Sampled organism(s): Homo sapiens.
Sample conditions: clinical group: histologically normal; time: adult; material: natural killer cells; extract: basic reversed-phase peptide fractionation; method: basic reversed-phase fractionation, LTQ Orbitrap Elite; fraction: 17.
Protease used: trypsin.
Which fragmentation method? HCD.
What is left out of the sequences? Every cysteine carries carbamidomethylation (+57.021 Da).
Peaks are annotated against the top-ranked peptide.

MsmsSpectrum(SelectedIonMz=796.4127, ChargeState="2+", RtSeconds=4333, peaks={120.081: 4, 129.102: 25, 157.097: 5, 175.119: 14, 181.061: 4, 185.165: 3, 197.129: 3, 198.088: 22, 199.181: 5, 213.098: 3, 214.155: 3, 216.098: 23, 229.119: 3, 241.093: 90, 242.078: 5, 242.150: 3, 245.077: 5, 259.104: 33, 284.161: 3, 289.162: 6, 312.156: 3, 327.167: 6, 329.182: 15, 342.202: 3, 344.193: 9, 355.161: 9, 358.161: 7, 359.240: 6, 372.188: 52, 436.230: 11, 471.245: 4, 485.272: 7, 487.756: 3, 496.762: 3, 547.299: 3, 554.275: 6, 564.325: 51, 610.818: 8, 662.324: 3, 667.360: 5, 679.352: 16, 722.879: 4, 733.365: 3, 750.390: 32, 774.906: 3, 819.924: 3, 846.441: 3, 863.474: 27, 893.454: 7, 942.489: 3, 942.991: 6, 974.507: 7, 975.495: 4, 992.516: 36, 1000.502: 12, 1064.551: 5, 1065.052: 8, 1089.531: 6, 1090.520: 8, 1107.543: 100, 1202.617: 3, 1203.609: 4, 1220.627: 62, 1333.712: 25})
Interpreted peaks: 120.081 Imm-F; 175.119 y1; 214.155 internal QL-CO; 229.119 internal ID; 241.093 b2-H2O; 242.078 b2-NH3; 242.150 internal QL; 245.077 internal DE; 259.104 b2; 289.162 y2; 342.202 internal LID; 344.193 a3; 355.161 b3-NH3; 358.161 internal IDE; 372.188 b3; 436.230 y3; 471.245 internal LIDE; 485.272 b4; 487.756 y8-H2O++; 496.762 y8++; 547.299 y4-NH3; 554.275 y9++; 564.325 y4; 610.818 y10++; 662.324 y5-NH3; 667.360 y11++; 679.352 y5; 722.879 y12-NH3++; 733.365 y6-NH3; 750.390 y6; 846.441 y7-NH3; 863.474 y7; 974.507 y8-H2O; 975.495 y8-NH3; 992.516 y8; 1089.531 y9-H2O; 1090.520 y9-NH3; 1107.543 y9; 1202.617 y10-H2O; 1203.609 y10-NH3; 1220.627 y10; 1333.712 y11
Proposed sequence: [+43.0058]-SQLIDELADKFNR - near certain
Formula: C68H110N20O24; Calculated mass: 1590.8002 Da; Error: +6.7 ppm; Explained intensity: 80%; Bonds covered: 11 of 12; Protein match: Cohesin subunit SA-2 (STAG2, Q8N3U4); Residues: 655-667; Organism: Homo sapiens; Precursor neutral mass: 1590.811 Da